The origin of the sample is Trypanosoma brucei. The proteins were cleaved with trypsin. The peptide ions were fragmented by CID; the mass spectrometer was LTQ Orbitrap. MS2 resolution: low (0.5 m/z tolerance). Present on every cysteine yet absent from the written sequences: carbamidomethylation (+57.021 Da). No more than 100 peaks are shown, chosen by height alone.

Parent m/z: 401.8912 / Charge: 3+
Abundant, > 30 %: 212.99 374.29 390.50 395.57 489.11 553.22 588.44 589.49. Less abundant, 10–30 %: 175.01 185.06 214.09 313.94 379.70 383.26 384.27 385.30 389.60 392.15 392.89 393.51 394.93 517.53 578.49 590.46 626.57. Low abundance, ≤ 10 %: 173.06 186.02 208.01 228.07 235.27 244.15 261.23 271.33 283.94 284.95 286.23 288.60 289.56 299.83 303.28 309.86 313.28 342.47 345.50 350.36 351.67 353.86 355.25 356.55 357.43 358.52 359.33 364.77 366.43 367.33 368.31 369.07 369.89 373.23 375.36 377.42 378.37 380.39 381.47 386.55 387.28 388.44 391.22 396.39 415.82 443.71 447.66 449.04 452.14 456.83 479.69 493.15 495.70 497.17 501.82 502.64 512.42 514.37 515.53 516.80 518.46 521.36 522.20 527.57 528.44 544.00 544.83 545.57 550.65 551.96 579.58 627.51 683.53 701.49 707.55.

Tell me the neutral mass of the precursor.
1202.652 Da. Working: subtract the proton mass 1.00728 from the m/z, then multiply by 3.

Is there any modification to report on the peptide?
No reportable modification.

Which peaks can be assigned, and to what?
- y1 +R, 175.01
- y2 +Q, 303.28
- y3 +A, 374.29
- y4 +F, 521.36
- y5 +G, 578.49
- y8++ +RLE, 489.11
- y9++ +Q, 553.22
- b3 +VQR, 384.27
- b5 +LE, 626.57
- b5++, 313.94
- b6 +G, 683.53
- b3-NH3, 367.33
- b3-NH3 iso1, 368.31
- y3 iso1, 375.36
- y4 iso1, 522.20
- y5 iso1, 579.58
- b5 iso1, 627.51

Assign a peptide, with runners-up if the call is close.
VQRLEGFAQR
Match confidence: secure, 99%

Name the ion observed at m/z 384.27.
m/z 384.27 = b3; the first 3 residues (VQR), charge 1+.

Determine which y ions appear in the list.
y1, y2, y3, y4, y5, y8 and y9.